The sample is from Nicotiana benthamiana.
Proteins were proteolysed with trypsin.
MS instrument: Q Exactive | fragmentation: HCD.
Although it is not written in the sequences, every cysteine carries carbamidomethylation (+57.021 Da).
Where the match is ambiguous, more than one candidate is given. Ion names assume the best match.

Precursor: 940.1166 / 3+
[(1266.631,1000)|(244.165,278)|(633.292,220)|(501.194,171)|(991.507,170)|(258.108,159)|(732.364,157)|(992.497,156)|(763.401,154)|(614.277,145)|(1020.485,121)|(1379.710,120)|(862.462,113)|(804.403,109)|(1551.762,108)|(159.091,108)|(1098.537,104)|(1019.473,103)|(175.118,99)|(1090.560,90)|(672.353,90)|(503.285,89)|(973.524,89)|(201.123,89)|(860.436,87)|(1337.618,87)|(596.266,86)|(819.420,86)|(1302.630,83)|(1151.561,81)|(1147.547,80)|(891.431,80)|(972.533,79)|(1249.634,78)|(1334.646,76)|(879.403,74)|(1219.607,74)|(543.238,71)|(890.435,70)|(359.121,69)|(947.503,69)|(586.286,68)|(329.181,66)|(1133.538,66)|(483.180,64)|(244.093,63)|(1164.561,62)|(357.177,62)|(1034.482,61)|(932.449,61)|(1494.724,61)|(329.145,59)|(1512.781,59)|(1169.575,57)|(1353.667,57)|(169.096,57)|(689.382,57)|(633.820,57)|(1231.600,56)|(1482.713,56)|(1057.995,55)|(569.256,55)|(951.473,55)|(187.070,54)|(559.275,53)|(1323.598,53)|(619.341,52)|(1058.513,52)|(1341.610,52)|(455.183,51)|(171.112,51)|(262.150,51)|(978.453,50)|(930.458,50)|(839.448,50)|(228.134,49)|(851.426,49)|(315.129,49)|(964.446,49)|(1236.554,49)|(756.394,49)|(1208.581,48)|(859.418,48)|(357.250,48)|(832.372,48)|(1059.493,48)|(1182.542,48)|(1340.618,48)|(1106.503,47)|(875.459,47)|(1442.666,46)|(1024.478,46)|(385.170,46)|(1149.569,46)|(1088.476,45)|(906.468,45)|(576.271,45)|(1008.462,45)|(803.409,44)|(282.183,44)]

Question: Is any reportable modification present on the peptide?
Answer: No, none.

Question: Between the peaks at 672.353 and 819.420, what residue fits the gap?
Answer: With a residue mass of 147.068, phenylalanine (F) matches the gap of 147.067.

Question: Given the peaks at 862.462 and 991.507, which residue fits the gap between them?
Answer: Here the gap is 129.045, a match for glutamate (E) with its residue mass of 129.043.

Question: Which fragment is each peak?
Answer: y2 at 244.165, y3 at 357.250, y6 at 763.401, y7 at 862.462, y8 at 991.507, y9 at 1090.560, y10 at 1219.607, y11 at 1334.646, b5 at 559.275, b6 at 672.353, b7 at 819.420, b8 at 906.468, b11 at 1151.561, b11++ at 576.271, b12 at 1208.581, b13 at 1337.618, y12-H2O++ at 732.364, y22-H2O++ at 1236.554, b11-H2O at 1133.538, b19-H2O++ at 1019.473, internal-ENI at 357.177

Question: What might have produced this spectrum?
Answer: KTVDDIFSSGTGEFDEVEVYENIPK - confident

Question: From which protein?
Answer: Protein TIC110, chloroplastic (LOC104236906, A0A1U7XRZ6, Nicotiana sylvestris), residues 738 to 762 (not unique: other genes encoding it, 3).

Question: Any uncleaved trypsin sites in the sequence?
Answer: Cleavage was missed after K1, for a total of 1.

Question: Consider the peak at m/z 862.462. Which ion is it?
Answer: For m/z 862.462, the assignment is y7: the last 7 residues (VYENIPK), charge 1+.